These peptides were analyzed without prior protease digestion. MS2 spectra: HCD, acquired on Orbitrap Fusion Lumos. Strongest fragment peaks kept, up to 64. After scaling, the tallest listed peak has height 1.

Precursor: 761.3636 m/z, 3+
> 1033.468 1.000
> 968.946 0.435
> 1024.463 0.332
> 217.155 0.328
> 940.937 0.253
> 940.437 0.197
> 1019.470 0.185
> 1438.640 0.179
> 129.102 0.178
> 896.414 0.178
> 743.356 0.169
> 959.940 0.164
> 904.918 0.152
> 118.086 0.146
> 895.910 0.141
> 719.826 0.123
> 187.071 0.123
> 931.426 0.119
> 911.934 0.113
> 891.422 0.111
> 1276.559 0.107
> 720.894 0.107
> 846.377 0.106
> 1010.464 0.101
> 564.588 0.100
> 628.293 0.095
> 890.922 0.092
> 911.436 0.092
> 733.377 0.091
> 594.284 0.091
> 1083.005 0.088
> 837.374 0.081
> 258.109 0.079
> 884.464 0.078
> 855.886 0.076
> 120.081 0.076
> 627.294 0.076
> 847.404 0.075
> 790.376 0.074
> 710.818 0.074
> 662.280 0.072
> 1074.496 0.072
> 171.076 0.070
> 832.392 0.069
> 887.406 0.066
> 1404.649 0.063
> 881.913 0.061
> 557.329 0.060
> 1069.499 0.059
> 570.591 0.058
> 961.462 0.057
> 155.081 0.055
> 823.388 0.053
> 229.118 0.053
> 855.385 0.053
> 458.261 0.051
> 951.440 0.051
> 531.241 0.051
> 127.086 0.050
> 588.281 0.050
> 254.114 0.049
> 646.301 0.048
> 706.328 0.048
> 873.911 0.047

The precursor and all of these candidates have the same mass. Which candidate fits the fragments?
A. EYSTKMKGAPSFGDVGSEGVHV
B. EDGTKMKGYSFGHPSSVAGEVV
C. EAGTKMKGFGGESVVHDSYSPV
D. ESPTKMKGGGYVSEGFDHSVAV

Result: B, EDGTKMKGYSFGHPSSVAGEVV.

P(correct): 0.99
What each peak is:
m/z 118.09: y1
m/z 217.16: y2
m/z 531.24: b5
m/z 662.28: b6
m/z 790.38: b7
m/z 847.40: b8
m/z 1010.46: b9
m/z 1438.64: b13
m/z 719.83: b13^2
m/z 855.39: b16^2
m/z 904.92: b17^2
m/z 940.44: b18^2
m/z 968.95: b19^2
m/z 1033.47: b20^2
m/z 1083.01: b21^2
m/z 710.82: b13-H2O^2
m/z 846.38: b16-H2O^2
m/z 895.91: b17-H2O^2
m/z 931.43: b18-H2O^2
m/z 959.94: b19-H2O^2
m/z 1024.46: b20-H2O^2
m/z 1074.50: b21-NH3^2
m/z 187.07: internal GE
m/z 229.12: internal EV
m/z 258.11: internal AGE
m/z 120.08: immonium F
m/z 855.89: b16^2 M+1
m/z 896.41: b17-H2O^2 M+1
m/z 940.94: b18^2 M+1